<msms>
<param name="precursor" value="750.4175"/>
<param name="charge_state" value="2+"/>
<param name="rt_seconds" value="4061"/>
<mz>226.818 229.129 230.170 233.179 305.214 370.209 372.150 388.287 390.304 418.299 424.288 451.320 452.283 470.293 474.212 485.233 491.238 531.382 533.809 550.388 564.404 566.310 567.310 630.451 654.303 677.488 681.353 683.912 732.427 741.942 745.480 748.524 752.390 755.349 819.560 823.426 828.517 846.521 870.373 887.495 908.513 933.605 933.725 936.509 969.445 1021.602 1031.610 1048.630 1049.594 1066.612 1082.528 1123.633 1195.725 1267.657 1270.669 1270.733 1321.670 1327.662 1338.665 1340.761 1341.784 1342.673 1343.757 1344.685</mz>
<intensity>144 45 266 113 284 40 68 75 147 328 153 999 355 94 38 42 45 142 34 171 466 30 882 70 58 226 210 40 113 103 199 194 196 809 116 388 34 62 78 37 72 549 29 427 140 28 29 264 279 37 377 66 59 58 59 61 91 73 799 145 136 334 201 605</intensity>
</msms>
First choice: [TMTpro]-IIVDTYGGMAR
Estimated probability: 99%
PTMs: a TMTpro tag on the N-terminus
Chemical formula: C60[13C]7H111N15[15N]2O19S
Monoisotopic mass: 1498.8138 Da
Explained intensity: 23%
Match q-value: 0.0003
What each peak is: y2-NH3 (229.129); cleaved tag (305.214); a1 (390.304); b1 (418.299); y5-NH3 (474.212); y5 (491.238); b2 (531.382); b3 (630.451); y6 (654.303); b4 (745.480); y7 (755.349); b5-H2O (828.517); b5 (846.521); y8 (870.373); y9 (969.445); b7 (1066.612); y10 (1082.528); b8 (1123.633)

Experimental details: Protease: trypsin. Mass spectrometer used: Orbitrap Fusion Lumos.